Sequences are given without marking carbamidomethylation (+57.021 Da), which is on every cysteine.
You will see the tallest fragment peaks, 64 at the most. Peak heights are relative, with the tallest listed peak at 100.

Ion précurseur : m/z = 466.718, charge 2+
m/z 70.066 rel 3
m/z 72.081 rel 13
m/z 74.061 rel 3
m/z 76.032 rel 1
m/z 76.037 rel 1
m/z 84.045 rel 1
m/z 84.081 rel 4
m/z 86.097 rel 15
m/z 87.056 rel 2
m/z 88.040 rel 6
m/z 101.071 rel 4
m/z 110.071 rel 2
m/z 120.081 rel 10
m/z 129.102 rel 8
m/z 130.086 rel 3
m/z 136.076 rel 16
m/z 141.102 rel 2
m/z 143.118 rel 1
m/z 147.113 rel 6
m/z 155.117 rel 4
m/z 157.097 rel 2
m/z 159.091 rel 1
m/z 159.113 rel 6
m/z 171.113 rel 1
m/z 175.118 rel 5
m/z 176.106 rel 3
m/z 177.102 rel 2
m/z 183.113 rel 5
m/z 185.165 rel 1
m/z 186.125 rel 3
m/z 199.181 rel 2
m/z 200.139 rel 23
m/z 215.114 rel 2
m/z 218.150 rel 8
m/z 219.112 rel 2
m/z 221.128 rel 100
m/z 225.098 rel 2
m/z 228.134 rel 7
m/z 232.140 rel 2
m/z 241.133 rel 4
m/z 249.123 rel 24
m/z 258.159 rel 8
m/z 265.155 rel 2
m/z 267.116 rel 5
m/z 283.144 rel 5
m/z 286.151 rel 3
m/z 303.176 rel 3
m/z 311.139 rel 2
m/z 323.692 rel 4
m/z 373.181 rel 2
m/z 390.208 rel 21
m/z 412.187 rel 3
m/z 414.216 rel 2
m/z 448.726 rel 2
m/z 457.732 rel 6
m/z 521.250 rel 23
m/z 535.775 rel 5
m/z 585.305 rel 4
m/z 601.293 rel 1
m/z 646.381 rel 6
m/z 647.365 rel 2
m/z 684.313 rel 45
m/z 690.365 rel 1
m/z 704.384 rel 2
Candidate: TFYMSAGR
Reliability: 99%
PTMs: none; Chemical formula: C41H61N11O12S; Calculated mass: 931.4222 Da; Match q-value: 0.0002; Source protein: Pyruvate dehydrogenase E1 component subunit beta (PSYICH_LOCUS291, A0A9P0CI83); Location: 130-137; Observed mass: 931.421 Da; Residues the ladder does not order: T1-F2
Assigned peaks: a2 221.128 | y6 684.313 | b2 249.123 | y5 521.250 | y4 390.208 | Y immonium 136.076 | F immonium 120.081 | y1 175.118 | internal FY-CO 283.144 | a1 74.061 | b3 412.187 | y3 303.176 | y3-NH3 286.151 | internal FY 311.139 | y2-NH3 215.114 | y4-NH3 373.181 | y2 232.140

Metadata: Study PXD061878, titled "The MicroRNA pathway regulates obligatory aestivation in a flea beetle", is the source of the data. Sample from Psylliodes chrysocephalus. Experimental condition: material: whole body, adult females (pool of 4). Digested with trypsin. Spectra were recorded on Q Exactive using HCD fragmentation.